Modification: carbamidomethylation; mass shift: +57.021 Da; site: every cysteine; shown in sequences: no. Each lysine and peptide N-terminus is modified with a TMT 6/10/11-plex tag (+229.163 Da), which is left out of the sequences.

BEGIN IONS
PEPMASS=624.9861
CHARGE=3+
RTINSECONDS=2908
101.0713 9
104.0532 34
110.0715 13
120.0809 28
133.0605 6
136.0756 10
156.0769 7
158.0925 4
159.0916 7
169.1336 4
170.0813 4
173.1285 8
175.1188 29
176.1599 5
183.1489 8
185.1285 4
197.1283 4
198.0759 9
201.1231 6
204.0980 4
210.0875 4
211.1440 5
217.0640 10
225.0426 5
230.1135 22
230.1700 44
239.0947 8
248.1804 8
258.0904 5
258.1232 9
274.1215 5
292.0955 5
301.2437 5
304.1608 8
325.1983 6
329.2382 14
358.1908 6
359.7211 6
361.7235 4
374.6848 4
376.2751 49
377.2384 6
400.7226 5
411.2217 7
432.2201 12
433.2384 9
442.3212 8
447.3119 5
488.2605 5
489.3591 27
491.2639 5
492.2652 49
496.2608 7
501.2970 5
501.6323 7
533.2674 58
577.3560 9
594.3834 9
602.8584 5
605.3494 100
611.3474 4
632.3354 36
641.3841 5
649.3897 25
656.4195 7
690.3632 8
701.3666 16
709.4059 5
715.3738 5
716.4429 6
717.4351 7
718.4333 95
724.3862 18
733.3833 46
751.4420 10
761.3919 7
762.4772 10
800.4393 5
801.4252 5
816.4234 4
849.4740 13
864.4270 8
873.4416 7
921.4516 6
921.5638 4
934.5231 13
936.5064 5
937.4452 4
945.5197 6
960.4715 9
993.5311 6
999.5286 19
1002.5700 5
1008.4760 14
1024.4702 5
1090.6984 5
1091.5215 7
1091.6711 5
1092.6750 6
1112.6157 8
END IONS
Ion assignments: {"175.1188": "y1+", "304.1608": "y2+", "432.2201": "y3+", "533.2674": "y4+", "632.3354": "y5+", "733.3833": "y6+", "937.4452": "y8+", "1024.4702": "y9+", "377.2384": "b1+", "492.2652": "b2+", "605.3494": "b3+", "718.4333": "b4+", "849.4740": "b5+", "936.5064": "b6+", "993.5311": "b7+", "158.0925": "y1-NH3+", "715.3738": "y6-H2O+", "358.1908": "y6-H2O++", "816.4234": "y7-CH4SO+", "873.4416": "y8-CH4SO+", "960.4715": "y9-CH4SO+", "1091.5215": "y10-CH4SO+", "577.3560": "a3+", "173.1285": "internal TV-CO", "201.1231": "internal TV", "230.1135": "internal TQ", "292.0955": "internal SGM[+15.9949]", "101.0713": "immonium Q", "104.0532": "immonium M", "120.0809": "immonium F", "230.1700": "cleaved tag"}
Best candidate: FDIIMSGM[+15.9949]TVTQER, 75%; else FDIIM[+15.9949]SGMTVTQER, 20%
Localization is not certain.
From protein: Amino acid ABC transporter substrate-binding protein (DQK91_19230, A0A6P1ZBH2) | Protein positions: 98-111 | Organism: Oceanidesulfovibrio marinus

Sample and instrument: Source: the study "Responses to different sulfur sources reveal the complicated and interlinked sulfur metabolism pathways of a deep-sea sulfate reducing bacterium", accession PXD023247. The analysed material came from Oceanidesulfovibrio marinus. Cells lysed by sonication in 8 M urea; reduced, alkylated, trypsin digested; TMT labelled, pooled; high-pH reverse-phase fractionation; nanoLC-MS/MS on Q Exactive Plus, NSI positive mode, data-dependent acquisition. Experimental condition: run type: fraction series; strain: CS1; material: cells. Proteolytic enzyme: trypsin. Setup: Q Exactive Plus, HCD.